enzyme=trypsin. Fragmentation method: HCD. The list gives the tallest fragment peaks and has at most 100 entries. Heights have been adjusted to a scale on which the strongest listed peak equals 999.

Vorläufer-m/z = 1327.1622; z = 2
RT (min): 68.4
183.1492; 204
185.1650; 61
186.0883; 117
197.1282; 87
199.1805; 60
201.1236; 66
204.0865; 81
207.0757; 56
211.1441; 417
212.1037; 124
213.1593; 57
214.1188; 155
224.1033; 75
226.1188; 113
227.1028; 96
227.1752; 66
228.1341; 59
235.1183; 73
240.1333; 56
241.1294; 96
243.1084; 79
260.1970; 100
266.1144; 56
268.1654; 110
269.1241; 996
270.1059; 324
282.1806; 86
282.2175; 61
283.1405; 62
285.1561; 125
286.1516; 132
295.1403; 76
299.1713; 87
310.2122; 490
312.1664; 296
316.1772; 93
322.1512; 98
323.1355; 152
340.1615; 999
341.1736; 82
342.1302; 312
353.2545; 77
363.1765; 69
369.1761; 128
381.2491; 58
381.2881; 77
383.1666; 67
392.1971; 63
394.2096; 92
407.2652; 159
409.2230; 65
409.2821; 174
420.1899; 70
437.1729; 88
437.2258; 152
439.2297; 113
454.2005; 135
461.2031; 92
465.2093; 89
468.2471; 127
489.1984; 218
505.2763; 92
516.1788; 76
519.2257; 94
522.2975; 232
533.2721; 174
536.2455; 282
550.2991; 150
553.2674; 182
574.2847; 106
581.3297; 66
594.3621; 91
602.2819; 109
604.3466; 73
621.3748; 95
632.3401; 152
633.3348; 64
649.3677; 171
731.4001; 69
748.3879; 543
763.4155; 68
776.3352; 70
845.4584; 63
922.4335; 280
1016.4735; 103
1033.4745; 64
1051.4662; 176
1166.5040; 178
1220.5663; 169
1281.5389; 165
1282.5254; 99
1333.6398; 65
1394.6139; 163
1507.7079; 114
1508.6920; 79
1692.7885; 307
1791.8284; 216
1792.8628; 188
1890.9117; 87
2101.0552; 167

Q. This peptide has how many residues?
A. Length: 24 residues.

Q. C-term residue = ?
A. The residue is lysine (K).

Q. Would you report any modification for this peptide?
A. Yes. What should be reported: propionamide on C18.

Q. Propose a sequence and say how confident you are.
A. VNPGNAPLVVGQLLDDEC(+71.04)PEDFIK, probability 90%

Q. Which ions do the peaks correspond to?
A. 260.1970 (y2), 407.2652 (y3), 522.2975 (y4), 748.3879 (y6), 922.4335 (y7), 1051.4662 (y8), 1166.5040 (y9), 1281.5389 (y10), 1394.6139 (y11), 1507.7079 (y12), 1692.7885 (y14), 1791.8284 (y15), 1890.9117 (y16), 2101.0552 (y18), 214.1188 (b2), 553.2674 (b6), 763.4155 (b8), 633.3348 (y5-H2O), 1033.4745 (y8-H2O), 465.2093 (b5-NH3), 536.2455 (b6-NH3), 845.4584 (b9-NH3), 243.1084 (internal GNA), 269.1241 (internal NPG), 282.1806 (internal APL), 283.1405 (internal NAP), 285.1561 (internal VGQ), 299.1713 (internal GQL), 310.2122 (internal PLV), 340.1615 (internal PGNA), 342.1302 (internal PED), 381.2491 (internal APLV), 383.1666 (internal NPGN), 409.2821 (internal PLVV), 489.1984 (internal PEDF), 516.1788 (internal DEC(+71.04)P), 550.2991 (internal PGNAPL), 594.3621 (internal PLVVGQ), 602.2819 (internal PEDFI)

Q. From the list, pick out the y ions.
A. y2, y3, y4, y6, y7, y8, y9, y10, y11, y12, y14, y15, y16 and y18.

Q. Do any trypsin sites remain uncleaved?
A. There are none.

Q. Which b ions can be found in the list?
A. b2, b6 and b8.